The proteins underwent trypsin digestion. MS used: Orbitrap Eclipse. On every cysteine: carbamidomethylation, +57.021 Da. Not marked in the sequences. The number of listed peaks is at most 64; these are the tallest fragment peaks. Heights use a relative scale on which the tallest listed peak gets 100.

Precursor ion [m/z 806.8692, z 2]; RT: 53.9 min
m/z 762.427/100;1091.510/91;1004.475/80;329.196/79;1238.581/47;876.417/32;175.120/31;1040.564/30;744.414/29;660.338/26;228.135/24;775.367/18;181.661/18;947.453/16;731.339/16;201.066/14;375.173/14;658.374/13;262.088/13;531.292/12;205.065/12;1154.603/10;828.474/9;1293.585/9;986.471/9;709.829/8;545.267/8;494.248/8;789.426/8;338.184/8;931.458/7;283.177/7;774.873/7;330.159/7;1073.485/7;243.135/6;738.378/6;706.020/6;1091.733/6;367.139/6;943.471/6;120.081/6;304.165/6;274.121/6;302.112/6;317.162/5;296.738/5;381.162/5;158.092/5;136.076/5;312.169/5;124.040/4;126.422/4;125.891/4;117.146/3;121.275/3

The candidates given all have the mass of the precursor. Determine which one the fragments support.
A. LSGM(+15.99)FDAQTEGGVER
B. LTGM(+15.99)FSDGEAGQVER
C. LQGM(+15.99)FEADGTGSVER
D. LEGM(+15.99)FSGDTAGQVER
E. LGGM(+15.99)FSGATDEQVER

Option E.

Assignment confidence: 0.99
Annotated peaks:
| m/z | ion |
|---|---|
| 120.081 | immonium F |
| 158.092 | y1-NH3 |
| 175.120 | y1 |
| 205.065 | internal GM(+15.99) |
| 228.135 | b3 |
| 262.088 | internal GGM(+15.99) |
| 304.165 | y2 |
| 375.173 | b4 |
| 531.292 | y4 |
| 660.338 | y5 |
| 774.873 | parent-CH4SO 2+ |
| 775.367 | y6 |
| 876.417 | y7 |
| 947.453 | y8 |
| 986.471 | y9-H2O |
| 1004.475 | y9 |
| 1091.510 | y10 |
| 1238.581 | y11 |